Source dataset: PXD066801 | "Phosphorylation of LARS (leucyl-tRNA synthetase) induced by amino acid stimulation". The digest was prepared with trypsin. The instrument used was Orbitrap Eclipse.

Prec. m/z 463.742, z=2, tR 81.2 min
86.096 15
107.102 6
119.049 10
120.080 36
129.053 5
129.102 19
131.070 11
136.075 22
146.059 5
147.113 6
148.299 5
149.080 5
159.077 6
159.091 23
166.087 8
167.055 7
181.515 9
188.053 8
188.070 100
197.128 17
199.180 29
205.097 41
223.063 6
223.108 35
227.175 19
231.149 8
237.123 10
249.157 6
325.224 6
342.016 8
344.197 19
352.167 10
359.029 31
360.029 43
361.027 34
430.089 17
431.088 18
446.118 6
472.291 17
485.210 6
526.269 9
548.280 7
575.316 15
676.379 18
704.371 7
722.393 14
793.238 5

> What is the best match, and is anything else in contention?
SYKPVFW (highly likely)

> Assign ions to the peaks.
205.10 [y1 +W], 352.17 [y2 +F], 548.28 [y4 +PV], 676.38 [y5 +K], 575.32 [b5], 722.39 [b6 +F], 704.37 [b6-H2O], 223.11 [a2], 325.22 [internal KPV], 344.20 [internal PVF], 472.29 [internal KPVF], 120.08 [imm F], 136.08 [imm Y], 159.09 [imm W]

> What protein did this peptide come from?
Isoleucine--tRNA ligase, mitochondrial (IARS2, Q9NSE4), residues 239 to 245.

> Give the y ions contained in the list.
y1, y2, y4 and y5.

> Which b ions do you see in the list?
b5 and b6.